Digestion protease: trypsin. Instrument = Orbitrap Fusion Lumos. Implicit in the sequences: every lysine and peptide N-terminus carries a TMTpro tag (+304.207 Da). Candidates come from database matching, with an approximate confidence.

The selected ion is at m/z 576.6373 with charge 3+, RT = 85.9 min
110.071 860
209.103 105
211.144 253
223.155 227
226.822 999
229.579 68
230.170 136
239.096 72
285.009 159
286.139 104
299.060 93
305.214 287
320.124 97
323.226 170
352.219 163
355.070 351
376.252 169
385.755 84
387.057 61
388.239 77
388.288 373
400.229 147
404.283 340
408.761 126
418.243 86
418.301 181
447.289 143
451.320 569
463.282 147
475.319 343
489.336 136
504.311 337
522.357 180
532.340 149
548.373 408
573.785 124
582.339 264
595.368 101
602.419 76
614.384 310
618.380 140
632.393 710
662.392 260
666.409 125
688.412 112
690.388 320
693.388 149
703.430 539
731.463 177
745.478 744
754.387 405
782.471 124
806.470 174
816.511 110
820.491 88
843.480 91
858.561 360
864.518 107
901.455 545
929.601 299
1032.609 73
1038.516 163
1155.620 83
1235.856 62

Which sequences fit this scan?
AAGWHFGDFFLR (firm, 99%)

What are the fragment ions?
110.071 is Imm-H, 305.214 is tag ion, 320.124 is FGD internal, 376.252 is b1, 418.243 is y3-NH3, 447.289 is b2, 504.311 is b3, 573.785 is b8²⁺, 582.339 is y4, 662.392 is a4, 690.388 is b4, 754.387 is y6, 901.455 is y7, 1038.516 is y8

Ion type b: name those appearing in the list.
b1, b2, b3, b4 and b8.

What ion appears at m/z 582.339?
The peak at m/z 582.339 is the ion y4, which here means the last 4 residues (FFLR), charge 1+.